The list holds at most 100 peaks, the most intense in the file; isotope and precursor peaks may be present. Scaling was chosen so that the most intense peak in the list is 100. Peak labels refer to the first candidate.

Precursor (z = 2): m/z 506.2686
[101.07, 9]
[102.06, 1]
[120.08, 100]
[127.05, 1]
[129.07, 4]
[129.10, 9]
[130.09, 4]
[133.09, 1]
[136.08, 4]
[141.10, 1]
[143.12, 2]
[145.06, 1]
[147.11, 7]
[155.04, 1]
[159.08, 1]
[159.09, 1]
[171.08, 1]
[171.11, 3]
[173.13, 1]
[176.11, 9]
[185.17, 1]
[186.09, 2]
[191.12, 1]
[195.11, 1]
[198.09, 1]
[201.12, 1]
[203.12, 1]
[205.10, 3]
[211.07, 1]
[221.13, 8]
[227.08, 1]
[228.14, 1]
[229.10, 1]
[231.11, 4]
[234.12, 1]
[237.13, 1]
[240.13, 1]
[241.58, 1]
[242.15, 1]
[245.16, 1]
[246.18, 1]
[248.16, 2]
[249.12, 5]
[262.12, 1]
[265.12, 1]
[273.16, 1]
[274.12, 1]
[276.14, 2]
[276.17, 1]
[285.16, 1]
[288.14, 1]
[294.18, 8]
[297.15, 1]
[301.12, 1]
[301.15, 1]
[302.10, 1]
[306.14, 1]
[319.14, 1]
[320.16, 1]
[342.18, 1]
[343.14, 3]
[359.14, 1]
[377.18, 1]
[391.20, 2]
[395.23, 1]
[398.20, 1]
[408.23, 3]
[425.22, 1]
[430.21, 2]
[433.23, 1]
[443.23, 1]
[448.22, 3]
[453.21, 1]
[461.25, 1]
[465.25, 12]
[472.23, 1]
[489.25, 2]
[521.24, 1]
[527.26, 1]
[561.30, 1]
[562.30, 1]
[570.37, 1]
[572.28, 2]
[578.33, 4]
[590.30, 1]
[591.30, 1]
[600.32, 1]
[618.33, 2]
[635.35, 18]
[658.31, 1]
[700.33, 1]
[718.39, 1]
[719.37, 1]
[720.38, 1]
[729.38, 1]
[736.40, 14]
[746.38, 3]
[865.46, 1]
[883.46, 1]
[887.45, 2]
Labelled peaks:
147.11,y1 +K
294.18,y2 +F
408.23,y3 +N
465.25,y4 +G
578.33,y5 +L
635.35,y6 +G
736.40,y7 +T
129.07,b2 +GA
276.14,b3 +F
377.18,b4 +T
129.10,y1-H2O
130.09,y1-NH3
276.17,y2-H2O
391.20,y3-NH3
448.22,y4-NH3
561.30,y5-NH3
618.33,y6-NH3
718.39,y7-H2O
719.37,y7-NH3
865.46,y8-H2O
433.23,y8-H2O++
101.07,a2
143.12,internal GL-CO
159.08,internal TG
171.11,internal GL
221.13,internal FT-CO
228.14,internal GLG
231.11,internal FT-H2O
234.12,internal NF-CO
249.12,internal FT
262.12,internal NF
285.16,internal LGN
288.14,internal FTG-H2O
306.14,internal FTG
319.14,internal GNF
320.16,internal AFT
342.18,internal GLGN
120.08,imm F
562.30,y5-NH3 iso1
Putative IDs:
1. GAFTGLGNFK, probability 99%
Formula: C47H70N12O13 | Precursor error: +4.1 ppm | Intensity explained: 79% | Bond coverage: 8 of 9 | Precursor neutral mass: 1010.523 Da

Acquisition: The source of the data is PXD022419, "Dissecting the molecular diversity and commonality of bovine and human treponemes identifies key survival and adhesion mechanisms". Experimental condition: material: cell pellet. Proteins were cut into peptides with trypsin. The instrument used was Q Exactive.